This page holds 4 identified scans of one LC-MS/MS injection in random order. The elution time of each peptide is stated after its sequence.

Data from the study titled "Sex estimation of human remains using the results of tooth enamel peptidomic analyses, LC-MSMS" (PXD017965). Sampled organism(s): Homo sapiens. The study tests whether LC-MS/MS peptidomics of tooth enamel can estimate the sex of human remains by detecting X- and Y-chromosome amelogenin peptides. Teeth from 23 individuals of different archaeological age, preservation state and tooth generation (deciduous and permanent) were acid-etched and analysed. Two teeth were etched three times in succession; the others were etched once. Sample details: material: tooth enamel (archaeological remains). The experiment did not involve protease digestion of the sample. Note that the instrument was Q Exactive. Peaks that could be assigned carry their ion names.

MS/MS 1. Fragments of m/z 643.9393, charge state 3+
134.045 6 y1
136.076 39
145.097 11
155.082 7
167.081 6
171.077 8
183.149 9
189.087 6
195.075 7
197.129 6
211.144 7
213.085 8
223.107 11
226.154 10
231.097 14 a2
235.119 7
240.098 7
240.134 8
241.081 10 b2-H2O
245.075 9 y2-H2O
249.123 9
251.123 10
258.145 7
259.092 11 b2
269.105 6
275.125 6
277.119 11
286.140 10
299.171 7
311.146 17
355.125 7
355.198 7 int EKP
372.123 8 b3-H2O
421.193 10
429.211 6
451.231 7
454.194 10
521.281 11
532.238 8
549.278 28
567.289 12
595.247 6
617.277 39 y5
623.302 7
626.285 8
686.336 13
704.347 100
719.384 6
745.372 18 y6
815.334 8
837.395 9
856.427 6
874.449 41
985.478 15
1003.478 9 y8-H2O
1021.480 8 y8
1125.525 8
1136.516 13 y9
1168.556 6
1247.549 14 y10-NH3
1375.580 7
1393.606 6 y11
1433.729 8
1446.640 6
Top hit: EEMFEQDFEKPKEED (99%)
Retention time: 49.1 min

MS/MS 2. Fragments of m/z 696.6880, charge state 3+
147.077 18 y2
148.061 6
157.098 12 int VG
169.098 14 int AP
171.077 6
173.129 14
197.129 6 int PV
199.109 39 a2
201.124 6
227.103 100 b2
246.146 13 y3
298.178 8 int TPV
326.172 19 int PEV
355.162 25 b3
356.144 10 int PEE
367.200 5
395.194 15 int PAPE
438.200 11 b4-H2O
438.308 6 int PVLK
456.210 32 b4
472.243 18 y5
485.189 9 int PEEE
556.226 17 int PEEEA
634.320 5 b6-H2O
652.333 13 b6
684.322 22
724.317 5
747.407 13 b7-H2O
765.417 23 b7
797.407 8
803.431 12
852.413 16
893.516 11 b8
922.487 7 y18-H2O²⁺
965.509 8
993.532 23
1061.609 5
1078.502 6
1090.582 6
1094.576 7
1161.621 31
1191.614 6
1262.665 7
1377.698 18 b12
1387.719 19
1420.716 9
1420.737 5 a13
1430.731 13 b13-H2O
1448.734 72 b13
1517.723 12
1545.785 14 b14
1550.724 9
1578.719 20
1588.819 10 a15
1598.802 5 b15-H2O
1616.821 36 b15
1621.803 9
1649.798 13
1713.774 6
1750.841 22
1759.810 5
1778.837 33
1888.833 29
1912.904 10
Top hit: PEQTPVLKPEEEAPAPEVGA (99%)
Retention time: 48.5 min

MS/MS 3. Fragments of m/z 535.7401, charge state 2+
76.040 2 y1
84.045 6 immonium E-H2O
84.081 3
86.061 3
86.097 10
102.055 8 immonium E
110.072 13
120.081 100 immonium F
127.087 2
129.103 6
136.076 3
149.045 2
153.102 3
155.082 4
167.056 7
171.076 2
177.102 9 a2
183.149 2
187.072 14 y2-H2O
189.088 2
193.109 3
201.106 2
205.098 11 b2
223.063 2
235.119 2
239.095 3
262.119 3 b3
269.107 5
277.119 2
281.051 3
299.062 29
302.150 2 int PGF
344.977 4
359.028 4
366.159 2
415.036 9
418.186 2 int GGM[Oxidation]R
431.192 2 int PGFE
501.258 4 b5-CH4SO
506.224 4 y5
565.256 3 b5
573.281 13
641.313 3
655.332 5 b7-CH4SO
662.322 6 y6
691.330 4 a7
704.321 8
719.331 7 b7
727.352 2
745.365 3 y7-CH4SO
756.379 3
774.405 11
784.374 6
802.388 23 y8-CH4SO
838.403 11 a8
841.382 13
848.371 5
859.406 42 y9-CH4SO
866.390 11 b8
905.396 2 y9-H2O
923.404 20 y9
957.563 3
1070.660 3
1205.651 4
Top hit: FGGM[Oxidation]RPGFEG (99%)
Retention time: 38.9 min

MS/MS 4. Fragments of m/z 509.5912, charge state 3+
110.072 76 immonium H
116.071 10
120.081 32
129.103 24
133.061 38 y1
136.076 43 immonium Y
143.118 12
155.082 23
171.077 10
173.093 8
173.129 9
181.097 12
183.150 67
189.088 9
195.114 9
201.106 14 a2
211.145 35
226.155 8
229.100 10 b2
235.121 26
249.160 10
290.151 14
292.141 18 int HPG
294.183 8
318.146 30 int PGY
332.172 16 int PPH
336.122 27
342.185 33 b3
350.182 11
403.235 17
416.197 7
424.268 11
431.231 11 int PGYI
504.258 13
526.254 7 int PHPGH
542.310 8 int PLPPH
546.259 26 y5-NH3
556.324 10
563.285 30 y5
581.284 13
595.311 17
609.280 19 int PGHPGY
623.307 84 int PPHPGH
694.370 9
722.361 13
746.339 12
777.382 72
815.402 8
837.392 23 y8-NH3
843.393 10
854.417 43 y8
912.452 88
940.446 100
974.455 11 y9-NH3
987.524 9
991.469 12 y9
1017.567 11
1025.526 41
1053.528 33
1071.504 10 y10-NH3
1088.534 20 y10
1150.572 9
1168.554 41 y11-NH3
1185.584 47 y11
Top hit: MPLPPHPGHPGYIN (99%)
Retention time: 43.9 min